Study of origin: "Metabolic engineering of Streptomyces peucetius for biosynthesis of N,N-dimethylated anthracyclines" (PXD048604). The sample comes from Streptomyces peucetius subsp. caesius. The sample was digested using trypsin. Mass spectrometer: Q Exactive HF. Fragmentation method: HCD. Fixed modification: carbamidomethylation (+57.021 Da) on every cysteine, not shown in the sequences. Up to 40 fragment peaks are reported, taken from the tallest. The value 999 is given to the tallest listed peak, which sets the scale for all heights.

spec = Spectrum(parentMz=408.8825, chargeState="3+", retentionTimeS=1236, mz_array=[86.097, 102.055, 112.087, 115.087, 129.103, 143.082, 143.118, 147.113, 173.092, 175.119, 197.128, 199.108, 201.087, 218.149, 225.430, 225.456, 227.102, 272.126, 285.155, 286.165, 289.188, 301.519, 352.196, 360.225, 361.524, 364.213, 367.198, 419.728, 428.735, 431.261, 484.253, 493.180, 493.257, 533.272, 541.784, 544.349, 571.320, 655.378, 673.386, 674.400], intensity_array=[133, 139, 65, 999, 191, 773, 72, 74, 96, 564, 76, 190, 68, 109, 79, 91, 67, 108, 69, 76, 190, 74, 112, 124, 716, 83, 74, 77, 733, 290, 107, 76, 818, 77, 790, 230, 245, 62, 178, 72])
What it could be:
* AAPEERPGLER | high
Mods: none; Theoretical neutral mass: 1223.6258 Da; Mass error: -0.1 ppm; Matched intensity: 73%; Bonds covered: 6 of 10; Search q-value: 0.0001; Neutral mass: 1223.626 Da
Matched peaks: a_2 = 115.087, y_8++ = 493.257, y_9++ = 541.784, b_2 = 143.082, y_7++ = 428.735, y_9+++ = 361.524, y_1 = 175.119, y_5 = 571.320, int. PE-CO = 199.108, imm E = 102.055, imm L/I = 86.097, y_8-H2O++ = 484.253, y_6++ = 364.213, y_9-NH3++ = 533.272, y_7-H2O++ = 419.728, y_5++ = 286.165, int. PE = 227.102, imm R-NH3 = 112.087